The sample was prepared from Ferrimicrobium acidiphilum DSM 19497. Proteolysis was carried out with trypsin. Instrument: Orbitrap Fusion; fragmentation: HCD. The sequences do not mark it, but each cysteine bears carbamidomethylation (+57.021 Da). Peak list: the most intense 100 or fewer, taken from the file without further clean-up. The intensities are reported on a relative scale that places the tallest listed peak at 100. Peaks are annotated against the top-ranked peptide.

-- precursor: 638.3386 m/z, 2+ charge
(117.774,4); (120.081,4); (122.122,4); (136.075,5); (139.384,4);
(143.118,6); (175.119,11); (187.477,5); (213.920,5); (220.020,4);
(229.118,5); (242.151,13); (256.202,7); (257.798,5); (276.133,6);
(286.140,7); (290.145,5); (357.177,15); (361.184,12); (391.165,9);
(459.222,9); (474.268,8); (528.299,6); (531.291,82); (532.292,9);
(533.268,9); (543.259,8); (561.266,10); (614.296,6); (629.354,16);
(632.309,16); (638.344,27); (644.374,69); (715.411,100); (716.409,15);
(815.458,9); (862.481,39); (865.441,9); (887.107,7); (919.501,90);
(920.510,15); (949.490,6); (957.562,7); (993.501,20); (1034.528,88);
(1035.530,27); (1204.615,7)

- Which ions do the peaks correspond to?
  715.411 -> y7, 919.501 -> y9, 1034.528 -> y10, 531.291 -> y5, 644.374 -> y6, 862.481 -> y8, 1035.530 -> y10 M+1, 638.344 -> precursor(2+), 632.309 -> b7, 920.510 -> y9 M+1, 357.177 -> b4, 716.409 -> y7 M+1, 242.151 -> b3, 361.184 -> y3, 175.119 -> y1, 561.266 -> b6, 532.292 -> y5 M+1, 391.165 -> int DGFA, 474.268 -> y4, 543.259 -> b6-H2O, 286.140 -> int GLD, 276.133 -> int GFA, 614.296 -> b7-H2O, 290.145 -> y2, 229.118 -> int LD, 120.081 -> immonium F

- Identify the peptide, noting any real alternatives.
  {"AGLDGFALGLADR": "99%"}

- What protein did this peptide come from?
  Acetoacetyl-CoA reductase (phbB, A0A0D8FTF2), residues 167 to 179.

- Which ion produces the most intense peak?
  m/z 715.411 is due to y7, that is, the last 7 residues (ALGLADR), charge 1+.